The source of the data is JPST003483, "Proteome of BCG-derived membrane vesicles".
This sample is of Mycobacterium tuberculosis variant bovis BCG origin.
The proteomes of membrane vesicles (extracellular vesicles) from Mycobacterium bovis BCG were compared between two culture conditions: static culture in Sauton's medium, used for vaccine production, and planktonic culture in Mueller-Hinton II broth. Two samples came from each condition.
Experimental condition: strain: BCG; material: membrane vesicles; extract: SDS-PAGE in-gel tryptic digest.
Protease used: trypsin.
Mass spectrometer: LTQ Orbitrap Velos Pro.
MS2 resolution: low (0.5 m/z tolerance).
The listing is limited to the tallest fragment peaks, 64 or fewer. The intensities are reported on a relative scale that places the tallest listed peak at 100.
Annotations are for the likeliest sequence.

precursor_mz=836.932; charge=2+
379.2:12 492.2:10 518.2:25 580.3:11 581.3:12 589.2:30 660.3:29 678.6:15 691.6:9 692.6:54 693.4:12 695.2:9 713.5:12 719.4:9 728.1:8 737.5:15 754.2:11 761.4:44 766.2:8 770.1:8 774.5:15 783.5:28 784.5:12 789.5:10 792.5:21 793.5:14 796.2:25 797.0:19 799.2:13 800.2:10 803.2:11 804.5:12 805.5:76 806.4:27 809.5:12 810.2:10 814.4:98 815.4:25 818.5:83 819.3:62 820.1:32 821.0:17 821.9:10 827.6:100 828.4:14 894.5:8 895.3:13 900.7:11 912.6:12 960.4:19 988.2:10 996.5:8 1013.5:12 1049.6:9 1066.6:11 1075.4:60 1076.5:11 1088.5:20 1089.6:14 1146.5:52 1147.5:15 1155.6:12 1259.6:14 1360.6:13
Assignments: [(518.2, "y5"), (589.2, "y6"), (660.3, "y7"), (761.4, "y8"), (960.4, "y10"), (1075.4, "y11"), (1146.5, "y12"), (1259.6, "y13"), (1360.6, "y14"), (737.5, "y15++"), (713.5, "b7"), (1013.5, "b10"), (1155.6, "b12"), (580.3, "b6-H2O"), (581.3, "b6-NH3"), (895.3, "b9-NH3"), (996.5, "b10-NH3"), (1066.6, "b11-H2O"), (827.6, "precursor-H2O++"), (1076.5, "y11 isotope"), (1147.5, "y12 isotope")]
Best candidate: QALTLADQATAAGD[Carbamidomethyl]AAK
Posterior probability: 0.65
Not ruled out: none
Measured neutral mass: 1671.849 Da